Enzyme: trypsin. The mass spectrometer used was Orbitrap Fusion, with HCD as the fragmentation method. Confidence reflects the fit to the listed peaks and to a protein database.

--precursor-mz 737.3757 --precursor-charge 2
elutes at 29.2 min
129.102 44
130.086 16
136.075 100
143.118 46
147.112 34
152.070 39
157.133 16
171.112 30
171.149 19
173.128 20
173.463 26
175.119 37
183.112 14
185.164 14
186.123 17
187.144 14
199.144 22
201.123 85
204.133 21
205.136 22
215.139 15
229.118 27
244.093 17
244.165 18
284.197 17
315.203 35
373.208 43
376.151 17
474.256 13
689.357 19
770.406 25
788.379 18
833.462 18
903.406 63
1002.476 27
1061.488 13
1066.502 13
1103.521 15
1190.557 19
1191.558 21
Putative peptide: GILSTVN[Deamidated]GEQTPEK
How sure: 0.99
Calculated monoisotopic mass: 1472.7359 Da | Share of listed intensity explained: 37% | Neutral mass: 1472.737 Da | Stretches of unproven order: G1-I2, G8-Q10, P12-E13
Interpreted peaks: {"y1-H2O": 129.102, "y1-NH3": 130.086, "a2": 143.118, "y1": 147.112, "b2": 171.112, "b3": 284.197, "y3": 373.208, "y4": 474.256, "y7": 788.379, "y8": 903.406, "y9": 1002.476, "y10": 1103.521, "y11": 1190.557, "y11 13C": 1191.558}